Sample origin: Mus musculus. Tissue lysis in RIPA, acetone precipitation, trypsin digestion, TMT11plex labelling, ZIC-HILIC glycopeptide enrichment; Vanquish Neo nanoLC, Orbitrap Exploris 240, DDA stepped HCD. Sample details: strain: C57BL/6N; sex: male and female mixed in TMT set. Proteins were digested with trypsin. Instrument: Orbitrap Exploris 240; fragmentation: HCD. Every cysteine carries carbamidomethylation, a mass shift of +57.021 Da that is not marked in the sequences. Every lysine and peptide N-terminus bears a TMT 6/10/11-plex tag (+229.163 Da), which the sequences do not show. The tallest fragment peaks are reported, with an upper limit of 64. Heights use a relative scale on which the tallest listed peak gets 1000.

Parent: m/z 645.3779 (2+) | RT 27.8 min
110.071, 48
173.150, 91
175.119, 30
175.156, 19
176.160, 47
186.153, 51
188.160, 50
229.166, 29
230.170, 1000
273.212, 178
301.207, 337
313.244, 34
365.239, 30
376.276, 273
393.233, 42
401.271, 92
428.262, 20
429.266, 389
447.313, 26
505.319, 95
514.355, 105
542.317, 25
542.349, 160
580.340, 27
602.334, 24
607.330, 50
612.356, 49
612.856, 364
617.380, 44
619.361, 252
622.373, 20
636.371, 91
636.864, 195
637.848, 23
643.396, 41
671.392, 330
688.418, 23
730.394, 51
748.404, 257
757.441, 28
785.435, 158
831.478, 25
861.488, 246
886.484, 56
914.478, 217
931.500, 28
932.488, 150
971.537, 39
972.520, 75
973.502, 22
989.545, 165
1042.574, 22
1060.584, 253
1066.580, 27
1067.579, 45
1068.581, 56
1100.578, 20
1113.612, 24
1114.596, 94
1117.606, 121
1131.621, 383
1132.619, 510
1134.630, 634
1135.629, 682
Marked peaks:
376.276  y1
505.319  y2
619.361  y3
748.404  y4
861.488  y5
989.545  y6
301.207  b1
429.266  b2
542.349  b3
671.392  b4
785.435  b5
914.478  b6
602.334  y3-NH3
730.394  y4-H2O
971.537  y6-H2O
972.520  y6-NH3
273.212  a1
401.271  a2
514.355  a3
643.396  a4
757.441  a5
886.484  a6
636.371  precursor-H2O++
636.864  precursor-NH3++
230.170  cleaved tag
Candidates, best first:
#1 AQLENEK (near certain)
Calculated monoisotopic mass: 1288.7393 Da
Mass error: +1.5 ppm
Bonds covered: 6 of 6
Observed mass: 1288.741 Da